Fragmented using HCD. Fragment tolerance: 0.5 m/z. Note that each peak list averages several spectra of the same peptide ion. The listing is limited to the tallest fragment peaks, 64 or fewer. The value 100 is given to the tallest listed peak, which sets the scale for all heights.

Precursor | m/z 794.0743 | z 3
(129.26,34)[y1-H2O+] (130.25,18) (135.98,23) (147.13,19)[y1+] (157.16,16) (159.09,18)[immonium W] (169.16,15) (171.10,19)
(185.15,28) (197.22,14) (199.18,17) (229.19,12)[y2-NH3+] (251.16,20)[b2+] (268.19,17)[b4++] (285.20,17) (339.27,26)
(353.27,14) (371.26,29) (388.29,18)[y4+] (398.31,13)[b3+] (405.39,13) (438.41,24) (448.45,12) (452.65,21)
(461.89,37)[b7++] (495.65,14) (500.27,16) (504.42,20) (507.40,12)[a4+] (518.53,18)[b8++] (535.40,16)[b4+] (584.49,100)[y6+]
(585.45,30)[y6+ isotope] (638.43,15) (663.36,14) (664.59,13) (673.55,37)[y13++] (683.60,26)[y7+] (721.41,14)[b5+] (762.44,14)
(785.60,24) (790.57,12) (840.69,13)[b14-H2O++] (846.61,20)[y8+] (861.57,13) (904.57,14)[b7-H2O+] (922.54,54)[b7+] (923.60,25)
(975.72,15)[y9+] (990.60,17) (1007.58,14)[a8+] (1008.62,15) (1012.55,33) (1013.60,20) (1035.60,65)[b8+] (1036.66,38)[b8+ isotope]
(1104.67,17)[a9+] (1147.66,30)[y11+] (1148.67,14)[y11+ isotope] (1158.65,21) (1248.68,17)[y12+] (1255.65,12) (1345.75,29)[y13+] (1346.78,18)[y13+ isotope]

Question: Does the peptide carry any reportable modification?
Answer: No, nothing to report.

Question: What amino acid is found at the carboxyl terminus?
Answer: Lysine (K).

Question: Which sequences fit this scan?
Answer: IHFHWSNIPTGDEYVPVAAVK
Confidence: confident, 99%

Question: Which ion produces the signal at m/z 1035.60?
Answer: m/z 1035.60: b8+, the first 8 residues (IHFHWSNI), charge 1+.